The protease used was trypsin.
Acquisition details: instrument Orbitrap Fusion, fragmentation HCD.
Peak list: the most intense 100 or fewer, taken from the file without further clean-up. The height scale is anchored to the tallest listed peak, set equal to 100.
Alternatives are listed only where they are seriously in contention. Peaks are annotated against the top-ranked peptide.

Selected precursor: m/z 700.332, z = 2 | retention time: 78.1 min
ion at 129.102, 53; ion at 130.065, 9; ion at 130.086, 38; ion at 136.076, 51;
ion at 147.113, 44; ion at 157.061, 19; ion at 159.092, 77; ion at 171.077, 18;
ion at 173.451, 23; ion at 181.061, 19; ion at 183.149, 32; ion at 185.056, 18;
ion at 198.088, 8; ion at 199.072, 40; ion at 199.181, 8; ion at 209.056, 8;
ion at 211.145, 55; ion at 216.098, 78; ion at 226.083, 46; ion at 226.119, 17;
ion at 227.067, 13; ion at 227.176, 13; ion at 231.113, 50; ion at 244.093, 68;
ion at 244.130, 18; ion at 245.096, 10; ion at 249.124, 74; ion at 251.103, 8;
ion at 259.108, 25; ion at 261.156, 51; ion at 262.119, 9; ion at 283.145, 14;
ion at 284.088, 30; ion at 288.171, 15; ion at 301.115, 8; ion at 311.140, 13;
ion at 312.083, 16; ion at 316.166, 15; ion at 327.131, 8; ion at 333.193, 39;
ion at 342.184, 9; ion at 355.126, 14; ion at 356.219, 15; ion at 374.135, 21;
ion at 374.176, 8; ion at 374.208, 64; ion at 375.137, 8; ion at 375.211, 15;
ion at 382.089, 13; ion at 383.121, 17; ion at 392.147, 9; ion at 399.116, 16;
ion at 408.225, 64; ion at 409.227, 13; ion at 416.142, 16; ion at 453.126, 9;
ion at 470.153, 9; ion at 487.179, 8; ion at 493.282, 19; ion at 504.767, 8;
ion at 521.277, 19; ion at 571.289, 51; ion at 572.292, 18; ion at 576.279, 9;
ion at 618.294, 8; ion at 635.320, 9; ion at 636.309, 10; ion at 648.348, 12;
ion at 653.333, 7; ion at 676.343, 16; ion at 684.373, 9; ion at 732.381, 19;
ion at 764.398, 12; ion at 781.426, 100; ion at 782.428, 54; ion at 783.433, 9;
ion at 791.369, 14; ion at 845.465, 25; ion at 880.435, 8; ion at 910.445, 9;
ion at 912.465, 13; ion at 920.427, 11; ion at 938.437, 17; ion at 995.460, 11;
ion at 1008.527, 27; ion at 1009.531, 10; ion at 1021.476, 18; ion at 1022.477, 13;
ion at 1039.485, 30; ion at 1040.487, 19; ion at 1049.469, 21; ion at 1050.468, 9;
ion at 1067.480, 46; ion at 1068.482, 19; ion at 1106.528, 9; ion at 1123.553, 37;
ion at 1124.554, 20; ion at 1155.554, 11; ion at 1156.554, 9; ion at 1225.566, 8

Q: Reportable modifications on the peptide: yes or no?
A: No, there is none to report.

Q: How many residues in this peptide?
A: 10 residues.

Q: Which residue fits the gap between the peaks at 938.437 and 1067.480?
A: It works out to 129.043, which fits glutamate (E) (residue mass 129.043).

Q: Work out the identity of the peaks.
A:
147.11  y1 +K
333.19  y2 +W
576.28  y4 +NE
732.38  y5 +R
845.47  y6 +L
1008.53  y7 +Y
504.77  y7++
1123.55  y8 +D
392.15  b3 +EFD
938.44  b7
1067.48  b8 +E
129.10  y1-H2O
130.09  y1-NH3
316.17  y2-NH3
1106.53  y8-NH3
259.11  b2-H2O
374.14  b3-H2O
920.43  b7-H2O
1049.47  b8-H2O
249.12  a2
910.45  a7
1039.49  a8
136.08  imm Y
159.09  imm W
375.14  b3-H2O isotope
1009.53  y7 isotope
1040.49  a8 isotope
1050.47  b8-H2O isotope
1068.48  b8 isotope
1124.55  y8 isotope

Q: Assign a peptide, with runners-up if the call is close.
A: EFDYLRNEWK (90%)
Probable second peptide in the scan: NEGDAMPLYFNK/2 at m/z 699.82, with b2 244.09, y2 261.16, b3 301.12, y3 408.23, b4 416.14, b5 487.18, y4 571.29, y5 684.37, y6 781.43, y7 912.47, y10 1155.55